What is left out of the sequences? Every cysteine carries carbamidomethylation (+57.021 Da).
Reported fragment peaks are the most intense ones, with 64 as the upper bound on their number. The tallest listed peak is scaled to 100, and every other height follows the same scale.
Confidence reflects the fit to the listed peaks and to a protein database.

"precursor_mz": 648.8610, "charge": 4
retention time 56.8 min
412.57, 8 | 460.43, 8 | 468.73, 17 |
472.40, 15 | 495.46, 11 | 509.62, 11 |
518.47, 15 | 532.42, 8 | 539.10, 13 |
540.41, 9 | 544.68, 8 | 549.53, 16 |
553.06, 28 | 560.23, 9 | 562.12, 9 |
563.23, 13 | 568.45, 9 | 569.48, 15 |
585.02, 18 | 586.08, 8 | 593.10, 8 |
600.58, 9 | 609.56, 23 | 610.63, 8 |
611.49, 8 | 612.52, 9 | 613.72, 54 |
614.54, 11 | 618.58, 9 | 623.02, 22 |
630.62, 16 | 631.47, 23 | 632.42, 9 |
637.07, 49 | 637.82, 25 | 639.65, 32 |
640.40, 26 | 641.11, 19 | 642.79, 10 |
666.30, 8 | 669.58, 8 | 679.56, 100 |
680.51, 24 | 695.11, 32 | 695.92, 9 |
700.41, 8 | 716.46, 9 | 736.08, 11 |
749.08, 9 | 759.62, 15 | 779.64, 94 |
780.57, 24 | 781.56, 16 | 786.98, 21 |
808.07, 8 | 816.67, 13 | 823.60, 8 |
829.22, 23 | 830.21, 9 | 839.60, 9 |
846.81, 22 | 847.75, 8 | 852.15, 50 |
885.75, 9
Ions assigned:
679.56 → y(12)(2+)
779.64 → y(14)(2+)
829.22 → y(15)(2+)
472.40 → y(4)
518.47 → b(9)(2+)
736.08 → y(13)(2+)
885.75 → y(16)(2+)
618.58 → b(11)(2+)
700.41 → y(6)
823.60 → b(7)
412.57 → b(7)(2+)
669.58 → b(18)(3+)
Ranked matches:
- QLKNPLEIVSIPDNHGHIDPSLR (99%)
PTMs: none
Formula: C114H186N34O35
Error: +12.7 ppm
Explained intensity: 26%
Backbone bonds with an ion: 8 of 22
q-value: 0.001
Protein: Retinoic acid receptor responder protein 1 (RARRES1, P49788)
Neutral mass: 2591.415 Da

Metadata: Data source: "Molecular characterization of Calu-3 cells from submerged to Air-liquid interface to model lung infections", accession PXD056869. The material is from Homo sapiens. Conditions of this sample: strain: Calu-3; material: lung epithelial cells. The digestion used trypsin. Recorded with CID fragmentation (instrument: LTQ Orbitrap Velos). The fragment scans are low resolution (about ±0.5 m/z).